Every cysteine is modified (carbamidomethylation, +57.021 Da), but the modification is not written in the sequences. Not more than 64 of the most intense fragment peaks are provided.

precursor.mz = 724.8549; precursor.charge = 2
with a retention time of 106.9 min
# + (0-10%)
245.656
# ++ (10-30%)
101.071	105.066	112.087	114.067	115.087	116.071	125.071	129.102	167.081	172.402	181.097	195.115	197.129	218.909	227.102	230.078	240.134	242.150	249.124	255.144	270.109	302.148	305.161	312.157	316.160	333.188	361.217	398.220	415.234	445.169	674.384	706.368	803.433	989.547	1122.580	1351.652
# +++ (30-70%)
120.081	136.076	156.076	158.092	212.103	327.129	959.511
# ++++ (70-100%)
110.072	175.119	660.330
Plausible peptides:
* PNDYGVELEVSAR | 0.99
Modified residues: none; Chemical formula: C62H97N17O23; Calculated monoisotopic mass: 1447.6943 Da; Mass error: +0.6 ppm; Explained intensity: 39%; Cleavages seen: 8 of 12; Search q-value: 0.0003; From protein: Uncharacterized protein (CHLRE_13g564400v5, A8HRH3); Position in protein: 244-256; Species: Chlamydomonas reinhardtii; Precursor neutral mass: 1447.695 Da; Residues the ladder does not order: G5-V6, L8-V10, S11-A12
Peak identities: 112.087: Imm-R-NH3; 136.076: Imm-Y; 158.092: y1-NH3; 175.119: y1; 212.103: b2; 316.160: y3-NH3; 327.129: b3; 333.188: y3; 415.234: y4-NH3; 674.384: y6; 803.433: y7; 959.511: y9; 1122.580: y10; 1351.652: y12

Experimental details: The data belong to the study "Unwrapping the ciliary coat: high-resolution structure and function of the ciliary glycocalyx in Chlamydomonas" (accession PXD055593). The biological source of the sample is Chlamydomonas reinhardtii. Isolated cilia lysed in Tris/SDS buffer with sonication, 60 µg protein digested with trypsin and desalted; nano-LC on a 50 cm C18 column, Q Exactive HF, in-source collision-induced dissociation MS/MS for N-glycopeptide identification. The sample: strain: M32; genotype: wild type; material: isolated cilia. The proteins underwent trypsin digestion. Recorded with HCD fragmentation (instrument: Q Exactive HF).